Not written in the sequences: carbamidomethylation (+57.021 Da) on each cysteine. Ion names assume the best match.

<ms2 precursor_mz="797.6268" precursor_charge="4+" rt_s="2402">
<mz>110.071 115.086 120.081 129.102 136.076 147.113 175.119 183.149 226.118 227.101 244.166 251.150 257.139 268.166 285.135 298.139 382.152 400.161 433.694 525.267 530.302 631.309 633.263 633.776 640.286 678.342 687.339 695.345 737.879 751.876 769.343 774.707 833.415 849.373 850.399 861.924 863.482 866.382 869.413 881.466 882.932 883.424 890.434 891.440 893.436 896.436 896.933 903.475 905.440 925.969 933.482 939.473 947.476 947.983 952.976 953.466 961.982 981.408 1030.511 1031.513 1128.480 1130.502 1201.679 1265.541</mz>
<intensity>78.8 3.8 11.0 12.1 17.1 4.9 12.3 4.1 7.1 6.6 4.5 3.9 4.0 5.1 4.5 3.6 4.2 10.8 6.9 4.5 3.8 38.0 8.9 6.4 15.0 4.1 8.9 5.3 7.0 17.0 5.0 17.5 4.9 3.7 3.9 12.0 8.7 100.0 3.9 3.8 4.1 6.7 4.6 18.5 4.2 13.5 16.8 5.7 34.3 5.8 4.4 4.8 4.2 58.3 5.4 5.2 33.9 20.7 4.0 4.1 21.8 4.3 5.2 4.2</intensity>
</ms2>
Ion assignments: {"y1": 175.12, "y5": 640.29, "y7": 866.38, "y7^2": 433.69, "y8": 981.41, "y9": 1128.48, "y10": 1265.54, "b7": 893.44, "b8^2": 525.27, "b10^2": 631.31, "b12^2": 695.35, "b13^2": 751.88, "b14^2": 833.42, "b15^2": 861.92, "b16^2": 905.44, "b17^2": 961.98, "b18^2": 1030.51, "b18^3": 687.34, "b20^3": 774.71, "b8-18": 1031.51, "b16-18^2": 896.44, "b16-17^2": 896.93, "b17-18^2": 952.98, "b17-17^2": 953.47, "internal PE": 227.10, "internal LH": 251.15, "internal HF-28": 257.14, "internal HF": 285.14, "internal PEA": 298.14, "internal HFD": 400.16, "H immonium": 110.07, "F immonium": 120.08, "Y immonium": 136.08}
Putative peptide: TSRFLCQRPDGALYGSLHFDPEACSFR - firm
PTMs: only the fixed ones
Chemical formula: C139H207N41O42S2
Measured neutral mass: 3186.478 Da
Residues the ladder does not order: T1-Q7, P9-D10, G11-A12, P21-E22, A23-F26

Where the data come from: Fragmentation mode: HCD. No biological sample was used; the peptides were synthesised.